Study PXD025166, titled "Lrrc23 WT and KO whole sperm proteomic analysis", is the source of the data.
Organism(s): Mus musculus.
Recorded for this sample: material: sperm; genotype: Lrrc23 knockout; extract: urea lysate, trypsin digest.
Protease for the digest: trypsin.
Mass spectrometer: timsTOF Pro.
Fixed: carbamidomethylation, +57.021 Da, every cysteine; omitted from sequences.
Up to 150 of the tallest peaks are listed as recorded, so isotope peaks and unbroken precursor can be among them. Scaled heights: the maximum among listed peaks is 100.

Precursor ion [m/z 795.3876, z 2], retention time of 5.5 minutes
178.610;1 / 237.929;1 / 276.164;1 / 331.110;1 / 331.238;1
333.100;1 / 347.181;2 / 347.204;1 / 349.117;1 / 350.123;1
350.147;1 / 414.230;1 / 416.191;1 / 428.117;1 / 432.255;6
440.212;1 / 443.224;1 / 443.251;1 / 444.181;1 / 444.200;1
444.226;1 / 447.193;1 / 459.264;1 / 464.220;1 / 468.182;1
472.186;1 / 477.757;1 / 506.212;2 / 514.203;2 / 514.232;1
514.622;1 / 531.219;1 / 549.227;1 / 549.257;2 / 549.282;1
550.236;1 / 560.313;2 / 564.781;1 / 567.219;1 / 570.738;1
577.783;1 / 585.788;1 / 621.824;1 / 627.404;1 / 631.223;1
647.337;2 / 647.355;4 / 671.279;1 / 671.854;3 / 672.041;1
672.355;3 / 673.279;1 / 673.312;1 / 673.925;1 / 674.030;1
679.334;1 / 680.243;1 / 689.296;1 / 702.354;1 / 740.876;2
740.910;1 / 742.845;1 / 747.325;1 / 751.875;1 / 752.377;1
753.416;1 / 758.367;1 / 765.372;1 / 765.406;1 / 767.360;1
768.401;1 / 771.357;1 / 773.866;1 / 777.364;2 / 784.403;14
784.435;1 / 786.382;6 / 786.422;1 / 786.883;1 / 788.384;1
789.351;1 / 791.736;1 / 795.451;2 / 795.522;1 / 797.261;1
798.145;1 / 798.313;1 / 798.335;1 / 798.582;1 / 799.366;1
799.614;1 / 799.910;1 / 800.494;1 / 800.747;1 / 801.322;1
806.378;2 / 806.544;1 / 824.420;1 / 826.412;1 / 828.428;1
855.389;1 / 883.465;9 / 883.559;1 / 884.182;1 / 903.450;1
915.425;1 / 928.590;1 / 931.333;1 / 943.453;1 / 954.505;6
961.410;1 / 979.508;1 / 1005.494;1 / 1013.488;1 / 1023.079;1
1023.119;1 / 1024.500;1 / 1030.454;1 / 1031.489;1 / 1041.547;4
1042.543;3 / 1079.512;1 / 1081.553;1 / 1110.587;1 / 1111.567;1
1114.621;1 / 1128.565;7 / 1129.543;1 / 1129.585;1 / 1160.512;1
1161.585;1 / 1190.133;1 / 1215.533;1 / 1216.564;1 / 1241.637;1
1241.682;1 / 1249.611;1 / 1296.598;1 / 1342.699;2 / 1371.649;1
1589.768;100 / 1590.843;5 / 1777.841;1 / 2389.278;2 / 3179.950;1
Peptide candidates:
  SCTLSSAVHSQGVTR [99%]
Mods: only the fixed ones
Share of listed intensity explained: 69%
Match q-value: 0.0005
Protein's organism: Mus musculus
Order not fixed by the main ion series: T14-R15
Annotation: y2+ at 276.164; b3-H2O+ at 331.110; b3+ at 349.117; y4+ at 432.255; b4-H2O+ at 444.200; y9++ at 477.757; b5-H2O+ at 531.219; b5+ at 549.227; y5+ at 560.313; y11++ at 564.781; y6+ at 647.355; y13++ at 671.854; y13++ isotope at 672.355; b7-H2O+ at 689.296; y14++ at 751.875; y14++ isotope at 752.377; y7+ at 784.403; precursor-H2O++ at 786.382; precursor-H2O++ isotope at 786.883; b8+ at 806.378; y8+ at 883.465; y9+ at 954.505; y10-NH3+ at 1024.500; b10+ at 1030.454; y10+ at 1041.547; y10+ isotope at 1042.543; y11-H2O+ at 1110.587; y11-NH3+ at 1111.567; y11+ at 1128.565; b12+ at 1215.533; y12+ at 1241.637; b13-H2O+ at 1296.598; y13+ at 1342.699; precursor+ at 1589.768